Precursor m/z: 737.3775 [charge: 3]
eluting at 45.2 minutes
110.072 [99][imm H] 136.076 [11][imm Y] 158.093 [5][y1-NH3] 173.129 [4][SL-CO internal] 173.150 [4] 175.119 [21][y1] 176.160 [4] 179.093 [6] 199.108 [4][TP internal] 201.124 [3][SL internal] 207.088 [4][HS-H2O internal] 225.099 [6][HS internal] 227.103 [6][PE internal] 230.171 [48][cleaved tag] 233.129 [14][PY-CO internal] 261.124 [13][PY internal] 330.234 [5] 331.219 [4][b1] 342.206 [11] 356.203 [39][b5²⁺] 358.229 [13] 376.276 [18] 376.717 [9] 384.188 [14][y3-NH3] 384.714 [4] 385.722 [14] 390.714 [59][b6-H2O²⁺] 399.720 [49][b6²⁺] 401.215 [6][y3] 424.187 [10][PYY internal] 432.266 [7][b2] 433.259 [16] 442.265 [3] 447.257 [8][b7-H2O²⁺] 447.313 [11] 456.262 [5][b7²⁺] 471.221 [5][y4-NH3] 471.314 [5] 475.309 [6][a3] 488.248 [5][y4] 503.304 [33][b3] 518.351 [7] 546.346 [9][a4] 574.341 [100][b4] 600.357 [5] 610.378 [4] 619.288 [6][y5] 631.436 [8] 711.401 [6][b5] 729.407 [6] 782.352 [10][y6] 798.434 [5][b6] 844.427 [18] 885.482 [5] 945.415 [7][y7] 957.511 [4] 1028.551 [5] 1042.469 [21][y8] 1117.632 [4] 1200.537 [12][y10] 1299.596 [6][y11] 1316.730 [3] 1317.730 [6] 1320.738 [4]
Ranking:
1) (tmt)-TTAAHSLVGTPYYMSPER [0.99]
Mods: a TMT 6/10/11-plex tag on the N-terminus
Calculated mass: 2209.1040 Da
Matched intensity: 76%
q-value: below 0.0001
Precursor neutral mass: 2209.111 Da
Order taken from the database: G9-T10, P16-E17

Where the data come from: The sample derives from Mus musculus. Sample details: material: skeletal muscle. The protease here was trypsin. Instrument | Q Exactive HF.